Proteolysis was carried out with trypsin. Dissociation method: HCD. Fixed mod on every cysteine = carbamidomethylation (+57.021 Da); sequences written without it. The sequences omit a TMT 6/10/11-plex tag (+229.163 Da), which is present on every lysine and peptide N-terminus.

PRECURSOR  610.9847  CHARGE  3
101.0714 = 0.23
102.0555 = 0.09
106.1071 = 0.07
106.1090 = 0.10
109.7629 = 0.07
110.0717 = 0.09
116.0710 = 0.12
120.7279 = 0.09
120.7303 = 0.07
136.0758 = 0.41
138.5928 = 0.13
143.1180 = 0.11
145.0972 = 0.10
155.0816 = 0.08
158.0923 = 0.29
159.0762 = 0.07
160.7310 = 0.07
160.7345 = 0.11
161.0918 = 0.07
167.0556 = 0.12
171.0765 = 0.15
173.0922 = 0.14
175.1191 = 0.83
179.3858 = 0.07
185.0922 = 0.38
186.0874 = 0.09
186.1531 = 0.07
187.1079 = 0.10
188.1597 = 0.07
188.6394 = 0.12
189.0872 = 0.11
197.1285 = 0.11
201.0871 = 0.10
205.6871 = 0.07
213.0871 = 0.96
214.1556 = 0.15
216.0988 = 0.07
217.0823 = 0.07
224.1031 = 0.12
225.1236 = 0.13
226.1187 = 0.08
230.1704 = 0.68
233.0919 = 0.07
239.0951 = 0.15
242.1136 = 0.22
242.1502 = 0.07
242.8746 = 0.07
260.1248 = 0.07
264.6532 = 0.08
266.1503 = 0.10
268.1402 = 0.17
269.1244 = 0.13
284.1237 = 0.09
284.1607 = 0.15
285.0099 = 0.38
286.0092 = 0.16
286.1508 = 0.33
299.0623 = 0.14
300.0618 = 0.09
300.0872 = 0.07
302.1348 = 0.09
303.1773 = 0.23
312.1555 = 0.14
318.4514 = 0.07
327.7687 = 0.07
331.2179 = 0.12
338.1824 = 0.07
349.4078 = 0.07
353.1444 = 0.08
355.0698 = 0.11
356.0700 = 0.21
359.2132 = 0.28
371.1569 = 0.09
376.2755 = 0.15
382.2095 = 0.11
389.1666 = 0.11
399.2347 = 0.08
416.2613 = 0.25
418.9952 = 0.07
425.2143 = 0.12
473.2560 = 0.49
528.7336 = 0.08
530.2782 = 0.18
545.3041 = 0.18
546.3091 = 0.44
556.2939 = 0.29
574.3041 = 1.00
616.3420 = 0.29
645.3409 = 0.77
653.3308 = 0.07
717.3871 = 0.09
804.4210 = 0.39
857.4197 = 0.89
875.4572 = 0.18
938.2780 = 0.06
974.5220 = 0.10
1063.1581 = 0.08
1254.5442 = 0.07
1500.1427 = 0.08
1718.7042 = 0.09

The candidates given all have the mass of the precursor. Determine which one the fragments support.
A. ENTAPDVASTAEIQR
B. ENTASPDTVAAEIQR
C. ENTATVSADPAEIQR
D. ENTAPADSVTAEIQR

Select A (ENTAPDVASTAEIQR). Totals of matched b and y ions: 14 for A, 9 for B, 9 for C and 10 for D.

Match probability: 99%
Assigned peaks:
m/z 175.1191: y1
m/z 303.1773: y2
m/z 416.2613: y3
m/z 545.3041: y4
m/z 616.3420: y5
m/z 717.3871: y6
m/z 804.4210: y7
m/z 875.4572: y8
m/z 974.5220: y9
m/z 359.2132: b1
m/z 473.2560: b2
m/z 574.3041: b3
m/z 645.3409: b4
m/z 857.4197: b6
m/z 158.0923: y1-NH3
m/z 286.1508: y2-NH3
m/z 399.2347: y3-NH3
m/z 556.2939: b3-H2O
m/z 331.2179: a1
m/z 546.3091: a3
m/z 145.0972: int. TA-CO
m/z 155.0816: int. TA-H2O
m/z 159.0762: int. AS
m/z 161.0918: int. ST-CO
m/z 171.0765: int. ST-H2O
m/z 173.0922: int. TA
m/z 185.0922: int. PD-CO
m/z 189.0872: int. ST
m/z 201.0871: int. AE
m/z 213.0871: int. PD
m/z 214.1556: int. IQ-CO
m/z 216.0988: int. NT
m/z 242.1136: int. AST-H2O
m/z 242.1502: int. IQ
m/z 260.1248: int. AST
m/z 284.1237: int. APD
m/z 302.1348: int. TAE
m/z 312.1555: int. PDV
m/z 389.1666: int. STAE
m/z 101.0714: imm. Q
m/z 102.0555: imm. E
m/z 230.1704: tag ion